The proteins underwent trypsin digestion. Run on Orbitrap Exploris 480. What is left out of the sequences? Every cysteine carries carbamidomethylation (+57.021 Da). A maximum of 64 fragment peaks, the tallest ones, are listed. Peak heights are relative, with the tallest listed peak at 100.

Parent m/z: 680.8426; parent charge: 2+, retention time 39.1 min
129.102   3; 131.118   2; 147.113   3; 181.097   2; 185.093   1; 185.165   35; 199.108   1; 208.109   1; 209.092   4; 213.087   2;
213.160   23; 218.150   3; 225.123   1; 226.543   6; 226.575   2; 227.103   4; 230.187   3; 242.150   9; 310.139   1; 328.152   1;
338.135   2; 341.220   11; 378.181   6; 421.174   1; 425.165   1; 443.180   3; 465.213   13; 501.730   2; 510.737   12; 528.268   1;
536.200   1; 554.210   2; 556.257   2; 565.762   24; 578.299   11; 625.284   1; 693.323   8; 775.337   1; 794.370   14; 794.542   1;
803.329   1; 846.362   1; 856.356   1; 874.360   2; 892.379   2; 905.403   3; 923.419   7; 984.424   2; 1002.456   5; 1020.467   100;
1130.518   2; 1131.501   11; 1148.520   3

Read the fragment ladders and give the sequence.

Precursor neutral mass is 1359.671 Da (m/z 680.8426, charge state 2+).

Reading the y ions from the C-terminus, with water plus a proton (19.018) as the start:
y1 147.113: +128.095 = K
y2 218.150: +71.037 = A
y3 378.181: +160.031 = C(+57.02)
y4 465.213: +87.032 = S
y5 578.299: +113.086 = L/I
y6 693.323: +115.024 = D
y7 794.370: +101.047 = T
y8 923.419: +129.049 = E
y9 1020.467: +97.048 = P
y10 1148.520: +128.053 = Q
The last y ion falls 212.16 short of MH+, which corresponds to possibly L/I + V (order not shown)

b ladder, starting at 1.007 for a proton, read from the N-terminus:
b2 213.160: +212.153 = possibly L/I + V (order not shown)
b3 341.220: +128.060 = Q

Sequence with mass gaps: <gap 212.153>QPETDLSCAK. I and L are not distinguished.

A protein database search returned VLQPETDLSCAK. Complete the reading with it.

VL weighs 212.152, for the gap of 212.153.
The whole peptide comes to 1359.670 Da, against 1359.671 measured.

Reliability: 99%
Fragment matches: y1-H2O at 129.102, y1 at 147.113, a2 at 185.165, PE-CO internal at 199.108, PE-H2O internal at 209.092, b2 at 213.160, y2 at 218.150, PE internal at 227.103, LQ internal at 242.150, PET-H2O internal at 310.139, PET internal at 328.152, b3 at 341.220, y3 at 378.181, PETD internal at 443.180, y4 at 465.213, y9-H2O++ at 501.730, y9++ at 510.737, y10-H2O++ at 565.762, y5 at 578.299, y6 at 693.323, y7 at 794.370, y8-H2O at 905.403, y8 at 923.419, y9-H2O at 1002.456, y9 at 1020.467, y10-H2O at 1130.518, y10-NH3 at 1131.501, y10 at 1148.520